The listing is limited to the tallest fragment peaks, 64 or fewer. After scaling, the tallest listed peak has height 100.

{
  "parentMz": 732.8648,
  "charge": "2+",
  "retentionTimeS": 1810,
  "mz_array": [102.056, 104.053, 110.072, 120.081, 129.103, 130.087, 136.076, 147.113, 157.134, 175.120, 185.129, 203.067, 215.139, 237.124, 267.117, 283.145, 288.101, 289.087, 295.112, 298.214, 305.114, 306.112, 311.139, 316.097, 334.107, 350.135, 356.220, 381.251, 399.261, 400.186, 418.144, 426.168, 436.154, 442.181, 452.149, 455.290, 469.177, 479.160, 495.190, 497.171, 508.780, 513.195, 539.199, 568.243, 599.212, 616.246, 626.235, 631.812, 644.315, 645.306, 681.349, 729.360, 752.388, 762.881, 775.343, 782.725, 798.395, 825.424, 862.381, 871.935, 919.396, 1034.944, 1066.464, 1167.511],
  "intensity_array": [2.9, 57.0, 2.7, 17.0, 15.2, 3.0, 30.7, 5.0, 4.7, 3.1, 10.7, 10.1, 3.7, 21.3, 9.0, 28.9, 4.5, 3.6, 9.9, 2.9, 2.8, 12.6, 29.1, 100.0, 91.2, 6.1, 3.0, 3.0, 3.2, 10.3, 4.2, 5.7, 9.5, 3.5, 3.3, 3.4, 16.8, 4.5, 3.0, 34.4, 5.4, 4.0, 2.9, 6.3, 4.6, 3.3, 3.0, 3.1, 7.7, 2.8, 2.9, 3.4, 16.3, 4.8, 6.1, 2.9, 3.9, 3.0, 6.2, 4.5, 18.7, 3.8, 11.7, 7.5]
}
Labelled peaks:
y1+ 147.113
y9+ 775.343
y10+ 862.381
y11+ 919.396
y12+ 1066.464
y13+ 1167.511
b2+ 185.129
b3+ 298.214
b4+ 399.261
y1-H2O+ 129.103
y1-NH3+ 130.087
b4-H2O+ 381.251
a2+ 157.134
Imm-M 104.053
Imm-F 120.081
Best candidate: LALTFGSMGGN[Ammonia-loss]GGATK [long shot, 35%]
Neutral mass: 1463.715 Da

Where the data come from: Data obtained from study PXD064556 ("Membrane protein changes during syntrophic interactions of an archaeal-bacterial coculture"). Organisms in this study: Nitratidesulfovibrio vulgaris str. Hildenborough and Methanococcus maripaludis S2. Conditions of this sample: treatment: monoculture; material: whole cells; medium: CCMA medium, anaerobic, 37 °C; time: stationary phase. Protein cleavage by trypsin. Which instrument and fragmentation? Orbitrap Exploris 480 and HCD.